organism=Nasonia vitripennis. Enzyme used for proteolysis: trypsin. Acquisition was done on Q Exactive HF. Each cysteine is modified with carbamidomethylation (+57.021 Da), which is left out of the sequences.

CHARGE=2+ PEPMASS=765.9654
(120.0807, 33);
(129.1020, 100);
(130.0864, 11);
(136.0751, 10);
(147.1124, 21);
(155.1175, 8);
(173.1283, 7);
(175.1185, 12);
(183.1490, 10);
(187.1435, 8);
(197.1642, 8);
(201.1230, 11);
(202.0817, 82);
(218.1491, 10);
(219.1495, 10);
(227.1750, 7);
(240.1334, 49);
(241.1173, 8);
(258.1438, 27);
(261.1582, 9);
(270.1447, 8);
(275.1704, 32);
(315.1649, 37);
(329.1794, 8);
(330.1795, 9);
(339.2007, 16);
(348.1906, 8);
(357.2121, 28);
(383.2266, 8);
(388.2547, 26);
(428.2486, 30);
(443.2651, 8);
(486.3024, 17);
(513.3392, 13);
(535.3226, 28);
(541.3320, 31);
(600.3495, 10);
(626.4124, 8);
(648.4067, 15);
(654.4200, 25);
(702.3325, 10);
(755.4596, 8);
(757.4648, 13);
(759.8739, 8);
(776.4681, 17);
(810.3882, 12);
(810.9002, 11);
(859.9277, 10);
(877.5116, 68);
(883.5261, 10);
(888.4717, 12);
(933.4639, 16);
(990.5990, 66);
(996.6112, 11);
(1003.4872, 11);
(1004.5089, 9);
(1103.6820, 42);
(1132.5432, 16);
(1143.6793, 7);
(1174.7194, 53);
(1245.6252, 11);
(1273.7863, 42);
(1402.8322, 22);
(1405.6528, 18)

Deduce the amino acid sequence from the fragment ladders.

The neutral mass is 1529.916 Da for the 2+ precursor at m/z 765.9654.

y series, C-terminal residue first, counted from water plus a proton (19.018):
y1 147.1124: +128.0946 = K
y2 218.1491: +71.0367 = A
y3 275.1704: +57.0213 = G
y4 388.2547: +113.0843 = L/I
y5 535.3226: +147.0679 = F
y6 648.4067: +113.0841 = L/I
y7 776.4681: +128.0614 = Q
y8 877.5116: +101.0435 = T
y9 990.5990: +113.0874 = L/I
y10 1103.6820: +113.0830 = L/I
y11 1174.7194: +71.0374 = A
y12 1273.7863: +99.0669 = V
y13 1402.8322: +129.0459 = E
Delta mass, final y ion to intact peptide (MH+): 128.09 = K

The b ladder begins at 1.007 (a proton) and is read from the N-terminus:
b2 258.1438: +257.1365 = a gap (could be E + K, or R + T, in either order)
b3 357.2121: +99.0683 = V
b4 428.2486: +71.0365 = A
b5 541.3320: +113.0834 = L/I
b6 654.4200: +113.0880 = L/I
b7 755.4596: +101.0396 = T
b8 883.5261: +128.0665 = Q
b9 996.6112: +113.0851 = L/I
b10 1143.6793: +147.0681 = F

It matches KEVALLTQIFLGAK, which is 1529.918 Da by calculation. Note that the steps do not separate L from I.

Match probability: 0.99
Peak annotations: F immonium at 120.08, y1-H2O at 129.10, y1-NH3 at 130.09, y1 at 147.11, y2-NH3 at 201.12, y2 at 218.15, internal LL at 227.18, b2-H2O at 240.13, b2-NH3 at 241.12, b2 at 258.14, internal IF at 261.16, y3 at 275.17, b3-H2O at 339.20, b3 at 357.21, y4 at 388.25, b4 at 428.25, a5 at 513.34, y5 at 535.32, b5 at 541.33, y6 at 648.41, b6 at 654.42, b7 at 755.46, y7 at 776.47, y8 at 877.51, b8 at 883.53, y9 at 990.60, b9 at 996.61, y10 at 1103.68, b10 at 1143.68, y11 at 1174.72, y12 at 1273.79, y13 at 1402.83
Likely interfering peptide: SNLLFVTICLEDCKNPTIR, 3+, precursor 765.06. Ions: y1 at 175.12, b2 at 202.08, b3 at 315.16, y4 at 486.30, y5 at 600.35, y7 at 888.47, y9 at 1132.54, y10 at 1245.63, y11 at 1405.65